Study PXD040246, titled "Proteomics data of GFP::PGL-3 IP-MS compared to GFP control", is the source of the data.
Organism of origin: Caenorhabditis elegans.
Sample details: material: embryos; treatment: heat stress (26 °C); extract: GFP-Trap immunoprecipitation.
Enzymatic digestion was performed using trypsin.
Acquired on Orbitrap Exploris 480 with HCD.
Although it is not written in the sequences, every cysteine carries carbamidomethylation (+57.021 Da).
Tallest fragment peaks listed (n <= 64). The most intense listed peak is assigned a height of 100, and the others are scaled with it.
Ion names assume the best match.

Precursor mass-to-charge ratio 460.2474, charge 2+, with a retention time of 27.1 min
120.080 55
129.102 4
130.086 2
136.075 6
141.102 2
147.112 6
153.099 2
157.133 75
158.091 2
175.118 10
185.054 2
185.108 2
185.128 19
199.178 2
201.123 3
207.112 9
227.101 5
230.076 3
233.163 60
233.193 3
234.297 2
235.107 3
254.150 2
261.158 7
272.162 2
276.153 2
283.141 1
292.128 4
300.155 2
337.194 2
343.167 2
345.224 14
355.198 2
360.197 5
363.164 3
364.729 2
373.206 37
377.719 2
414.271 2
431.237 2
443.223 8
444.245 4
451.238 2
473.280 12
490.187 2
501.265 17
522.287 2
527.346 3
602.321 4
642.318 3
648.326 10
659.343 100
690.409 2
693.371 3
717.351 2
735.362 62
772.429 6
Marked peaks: 157.133 a2; 735.362 y7; 120.080 Imm-F; 373.206 y3; 185.128 b2; 501.265 y5; 648.326 y6; 207.112 internal SF-CO; 147.112 y1; 227.101 internal PE; 444.245 y4; 292.128 internal SFG; 129.102 y1-H2O; 363.164 internal SFGA; 201.123 internal IS; 235.107 internal SF; 355.198 y3-H2O; 272.162 b3; 276.153 y2; 130.086 y1-NH3; 451.238 precursor-H2O²⁺; 717.351 y7-H2O; 254.150 b3-H2O
Candidates, best first:
- AISFGAPEK, very high
Mods: none | Molecular formula: C42H66N10O13 | Monoisotopic mass: 918.4811 Da | Precursor mass error: -0.9 ppm | Bond coverage: 7 of 8 | Species: Caenorhabditis elegans | Neutral mass: 918.480 Da | Residues the ladder does not order: A1-I2